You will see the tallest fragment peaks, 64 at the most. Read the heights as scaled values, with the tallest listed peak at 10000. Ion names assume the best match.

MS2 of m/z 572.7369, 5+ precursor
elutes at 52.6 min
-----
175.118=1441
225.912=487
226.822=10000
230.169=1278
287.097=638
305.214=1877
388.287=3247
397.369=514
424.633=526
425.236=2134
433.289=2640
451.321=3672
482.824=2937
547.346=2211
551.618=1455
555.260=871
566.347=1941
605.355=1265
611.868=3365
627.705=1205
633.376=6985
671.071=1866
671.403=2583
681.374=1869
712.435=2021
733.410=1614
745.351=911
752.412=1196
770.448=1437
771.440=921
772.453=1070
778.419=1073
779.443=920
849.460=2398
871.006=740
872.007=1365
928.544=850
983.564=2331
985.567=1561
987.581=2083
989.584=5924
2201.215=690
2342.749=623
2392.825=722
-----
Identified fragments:
- 451.321: y1 +K(tmtpro)
- 566.347: y2 +D
- 681.374: y3 +D
- 752.412: y4 +A
- 849.460: y5 +P
- 425.236: y5²⁺
- 433.289: b2²⁺ +(tmtpro)-K(tmtpro)Q
- 482.824: b3²⁺ +V
- 547.346: b4²⁺ +E
- 611.868: b5²⁺ +E
- 733.410: b8²⁺ +AGD
- 633.376: b9³⁺ +K(tmtpro)
- 671.071: b10³⁺ +L
- 605.355: int GDK(tmtpro)
- 305.214: whole tag
- 671.403: b10³⁺ 13C
Match: (tmtpro)-K(tmtpro)QVEEAGDK(tmtpro)LPADDK(tmtpro)
Confidence in the match: almost certain, 99%
Theoretical neutral mass: 2858.6496 Da
Intensity explained: 46%
Cleavages seen: 11 of 14
Measured neutral mass: 2858.648 Da
Stretches of unproven order: K1-Q2, A6-D8

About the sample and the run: The enzyme used for digestion was trypsin. Measurements were performed with Orbitrap Fusion Lumos as the instrument.